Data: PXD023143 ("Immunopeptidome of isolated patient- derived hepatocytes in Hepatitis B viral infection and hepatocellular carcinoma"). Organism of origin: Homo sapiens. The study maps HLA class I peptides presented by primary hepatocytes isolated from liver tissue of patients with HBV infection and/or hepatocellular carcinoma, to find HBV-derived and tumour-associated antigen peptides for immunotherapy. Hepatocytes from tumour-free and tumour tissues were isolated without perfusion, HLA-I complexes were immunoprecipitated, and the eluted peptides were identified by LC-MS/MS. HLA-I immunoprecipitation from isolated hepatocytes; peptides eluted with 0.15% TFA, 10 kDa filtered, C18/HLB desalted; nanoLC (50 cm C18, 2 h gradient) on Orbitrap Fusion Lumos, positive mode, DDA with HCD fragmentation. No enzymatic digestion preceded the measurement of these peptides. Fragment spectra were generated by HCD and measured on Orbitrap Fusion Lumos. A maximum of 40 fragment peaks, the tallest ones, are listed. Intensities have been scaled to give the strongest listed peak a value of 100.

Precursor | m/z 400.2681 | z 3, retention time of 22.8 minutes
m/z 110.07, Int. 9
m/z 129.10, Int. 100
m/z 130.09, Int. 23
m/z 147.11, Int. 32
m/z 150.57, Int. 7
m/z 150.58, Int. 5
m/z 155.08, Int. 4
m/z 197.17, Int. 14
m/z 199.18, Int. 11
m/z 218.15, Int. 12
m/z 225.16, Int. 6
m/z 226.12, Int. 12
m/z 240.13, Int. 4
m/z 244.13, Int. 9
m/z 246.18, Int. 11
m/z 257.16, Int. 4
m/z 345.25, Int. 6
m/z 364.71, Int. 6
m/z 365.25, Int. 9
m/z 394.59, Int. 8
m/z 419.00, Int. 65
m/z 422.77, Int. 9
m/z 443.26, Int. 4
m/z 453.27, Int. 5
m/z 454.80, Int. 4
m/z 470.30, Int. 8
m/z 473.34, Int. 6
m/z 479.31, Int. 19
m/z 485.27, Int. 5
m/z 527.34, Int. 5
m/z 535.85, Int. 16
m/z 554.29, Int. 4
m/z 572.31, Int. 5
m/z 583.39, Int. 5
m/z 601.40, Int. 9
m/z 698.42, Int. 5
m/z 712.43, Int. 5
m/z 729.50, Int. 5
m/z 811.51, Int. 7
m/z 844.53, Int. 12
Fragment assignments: y1 (147.11), y2 (246.18), y3 (345.25), y4 (473.34), y5 (601.40), y6 (729.50), y6(2+) (365.25), y7 (844.53), y7(2+) (422.77), y8(2+) (479.31), y9(2+) (535.85), b4 (470.30), y1-18 (129.10), y1-17 (130.09), y9-17(2+) (527.34), b2-17 (225.16), b4-17 (453.27), prec-17(3+) (394.59), int LDKQ (485.27)
Proposed peptides: {"KILDKQKVVK": "99%"}
Molecular formula: C55H103N15O14
Share of listed intensity explained: 59%
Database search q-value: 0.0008
Precursor neutral mass: 1197.782 Da
Residues whose order the peaks leave open: none